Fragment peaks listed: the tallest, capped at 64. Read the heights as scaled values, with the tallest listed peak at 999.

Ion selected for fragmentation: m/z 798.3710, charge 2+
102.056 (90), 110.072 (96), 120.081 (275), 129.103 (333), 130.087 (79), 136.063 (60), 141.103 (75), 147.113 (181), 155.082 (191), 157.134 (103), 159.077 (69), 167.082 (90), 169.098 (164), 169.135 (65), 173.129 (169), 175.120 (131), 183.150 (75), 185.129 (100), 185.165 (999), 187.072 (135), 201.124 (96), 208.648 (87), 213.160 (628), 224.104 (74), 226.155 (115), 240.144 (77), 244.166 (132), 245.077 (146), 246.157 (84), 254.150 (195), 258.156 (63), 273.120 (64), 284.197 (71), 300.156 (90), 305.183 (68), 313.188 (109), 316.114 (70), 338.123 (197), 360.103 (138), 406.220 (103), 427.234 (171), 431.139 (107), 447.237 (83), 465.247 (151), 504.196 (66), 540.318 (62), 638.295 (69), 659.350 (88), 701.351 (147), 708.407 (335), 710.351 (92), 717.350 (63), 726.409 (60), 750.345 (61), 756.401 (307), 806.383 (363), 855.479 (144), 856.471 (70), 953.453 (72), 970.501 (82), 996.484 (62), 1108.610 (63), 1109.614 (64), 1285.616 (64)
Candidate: VLADEDFPALNS[Phospho]PK (99%)
Chemical formula: C68H107N16O26P
Theoretical neutral mass: 1594.7280 Da
Precursor error: -0.3 ppm
Bonds covered: 7 of 13
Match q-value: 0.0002
Protein: General negative regulator of transcription subunit 4 (NCU04073, Q7RZE6)
Observed mass: 1594.727 Da
Order not shown by the fragments: V1-L2, D4-D6, P8-A9, L10-S12
Assignments:
102.056 90 E immonium
110.072 96 unknown
120.081 275 F immonium
129.103 333 y(1)-H2O
130.087 79 y(1)-NH3
136.063 60 unknown
141.103 75 PA-CO internal
147.113 181 y(1)
155.082 191 unknown
157.134 103 LA-CO internal
159.077 69 AD-CO internal
167.082 90 unknown
169.098 164 PA internal
169.135 65 unknown
173.129 169 unknown
175.120 131 unknown
183.150 75 unknown
185.129 100 LA internal
185.165 999 a(2)
187.072 135 AD internal
201.124 96 unknown
208.648 87 unknown
213.160 628 b(2)
224.104 74 unknown
226.155 115 y(2)-H2O
240.144 77 unknown
244.166 132 y(2)
245.077 146 DE internal
246.157 84 unknown
254.150 195 unknown
258.156 63 unknown
273.120 64 unknown
284.197 71 b(3)
300.156 90 LAD internal
305.183 68 unknown
313.188 109 y(3)-H3PO4
316.114 70 ADE internal
338.123 197 unknown
360.103 138 DED internal
406.220 103 unknown
427.234 171 y(4)-H3PO4
431.139 107 ADED internal
447.237 83 unknown
465.247 151 unknown
504.196 66 unknown
540.318 62 y(5)-H3PO4
638.295 69 y(5)
659.350 88 unknown
701.351 147 unknown
708.407 335 y(7)-H3PO4
710.351 92 unknown
717.350 63 unknown
726.409 60 unknown
750.345 61 unknown
756.401 307 unknown
806.383 363 y(7)
855.479 144 y(8)-H3PO4
856.471 70 unknown
953.453 72 y(8)
970.501 82 y(9)-H3PO4
996.484 62 unknown
1108.610 63 unknown
1109.614 64 unknown
1285.616 64 y(12)-H3PO4

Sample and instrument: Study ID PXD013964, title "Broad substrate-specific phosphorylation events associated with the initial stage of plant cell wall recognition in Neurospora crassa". organism=Neurospora crassa. Proteolytic enzyme: trypsin. What were the spectra measured on? Q Exactive.